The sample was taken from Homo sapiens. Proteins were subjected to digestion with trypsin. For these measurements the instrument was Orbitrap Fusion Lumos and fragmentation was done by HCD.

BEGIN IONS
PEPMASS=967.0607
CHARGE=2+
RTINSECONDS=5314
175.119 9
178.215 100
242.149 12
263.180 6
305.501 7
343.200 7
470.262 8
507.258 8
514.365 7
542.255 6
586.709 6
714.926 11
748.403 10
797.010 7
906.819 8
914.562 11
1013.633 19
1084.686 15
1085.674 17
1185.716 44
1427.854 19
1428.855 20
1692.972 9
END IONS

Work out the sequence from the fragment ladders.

The precursor at m/z 967.0607 with charge 2+ has a neutral mass of 1932.107 Da.

From a start of water plus a proton (19.018), the y ions read from the C-terminal end:
y1 175.119: +156.101 = R
y ion 514.365: +339.246 = a gap, left open
y ion 914.562: +400.197 = a gap, left open
y ion 1013.633: +99.071 = V
y ion 1084.686: +71.053 = A
y ion 1185.716: +101.030 = T
y ion 1427.854: +242.138 = a gap, perhaps E + L/I, or K + N
Remaining mass between the last y ion and MH+: 505.26 = a gap, left open

b ions: N-terminus first, starting mass one proton (1.007):
b2 242.149: +241.142 = a gap, perhaps L/I + Q
b3 343.200: +101.051 = T
b ion 748.403: +405.203 = a gap, left open

b 343.200 plus y 1427.854 differs from the neutral mass plus two protons by 163.07 = Y

What the steps support is <241.142>TY<242.138>TAV<400.197><339.246>R; they leave the rest open.

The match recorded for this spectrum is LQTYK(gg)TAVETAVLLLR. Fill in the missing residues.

The gap of 241.142 is LQ, calculated 241.143.
The gap of 242.138 is K(gg), calculated 242.138.
The gap of 400.197 is ETAV, calculated 400.196.
The gap of 339.246 is LLL, calculated 339.252.
Its calculated mass is 1932.104 Da, and the precursor gives 1932.107.

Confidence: very strong, 99%
Peak labels:
m/z 175.119: y1
m/z 242.149: b2
m/z 343.200: b3
m/z 507.258: TYK(gg) internal
m/z 514.365: y4
m/z 748.403: b5
m/z 914.562: y8
m/z 1013.633: y9
m/z 1084.686: y10
m/z 1185.716: y11
m/z 1427.854: y12
m/z 1428.855: y12 13C